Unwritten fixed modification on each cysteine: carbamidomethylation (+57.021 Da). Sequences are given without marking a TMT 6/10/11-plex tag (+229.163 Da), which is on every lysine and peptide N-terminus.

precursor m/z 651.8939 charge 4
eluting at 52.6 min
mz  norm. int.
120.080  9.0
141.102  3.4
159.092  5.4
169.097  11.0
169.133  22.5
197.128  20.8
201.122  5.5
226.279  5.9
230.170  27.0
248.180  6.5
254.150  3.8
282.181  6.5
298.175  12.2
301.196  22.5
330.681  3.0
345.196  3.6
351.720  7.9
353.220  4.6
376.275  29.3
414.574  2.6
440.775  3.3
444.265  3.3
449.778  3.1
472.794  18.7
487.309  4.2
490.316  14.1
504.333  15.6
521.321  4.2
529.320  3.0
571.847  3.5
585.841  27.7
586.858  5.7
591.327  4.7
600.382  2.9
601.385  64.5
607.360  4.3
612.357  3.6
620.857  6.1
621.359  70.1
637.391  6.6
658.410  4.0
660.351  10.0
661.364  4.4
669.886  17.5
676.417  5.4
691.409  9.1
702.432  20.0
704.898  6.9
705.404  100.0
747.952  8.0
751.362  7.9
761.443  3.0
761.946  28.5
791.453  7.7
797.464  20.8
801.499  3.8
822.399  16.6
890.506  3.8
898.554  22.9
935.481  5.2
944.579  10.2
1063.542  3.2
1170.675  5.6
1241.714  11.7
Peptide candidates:
1) DKLEPEAPALALPVTPQK: 0.99
PTMs: only the fixed ones
Elemental formula: C111[13C]12H205N24[15N]3O33
Explained intensity: 77%
Bonds covered: 15 of 17
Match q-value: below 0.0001
Protein match: RNA polymerase II-associated protein 1 (RPAP1, Q9BWH6)
Protein positions: 307-324
Residues whose order the peaks leave open: K2-E4
Assigned peaks: 141.102 [int AP-CO], 169.097 [int AP], 169.133 [int PV-CO], 197.128 [int PV], 201.122 [int VT], 230.170 [intact tag], 282.181 [int PAL], 298.175 [int PVT], 301.196 [y3++], 345.196 [b1+], 351.720 [y4++], 353.220 [int APAL], 376.275 [y1+], 440.775 [y6-H2O++], 449.778 [y6++], 472.794 [b4++], 487.309 [y2-NH3+], 504.333 [y2+], 521.321 [b5++], 585.841 [b6++], 601.385 [y3+], 612.357 [b7-H2O++], 621.359 [b7++], 669.886 [b8++], 702.432 [y4+], 705.404 [b9++], 761.946 [b10++], 797.464 [b11++], 801.499 [y5+], 898.554 [y6+], 944.579 [b4+], 1170.675 [b6+], 1241.714 [b7+]

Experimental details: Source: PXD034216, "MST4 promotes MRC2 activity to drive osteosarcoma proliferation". Sample from Homo sapiens. Experimental condition: strain: SaOS-2; material: osteosarcoma cells; tmt mix: MST4 overexpression and empty vector control, three replicates each. Peptides were generated by digestion with trypsin. Acquisition: HCD on Orbitrap Fusion.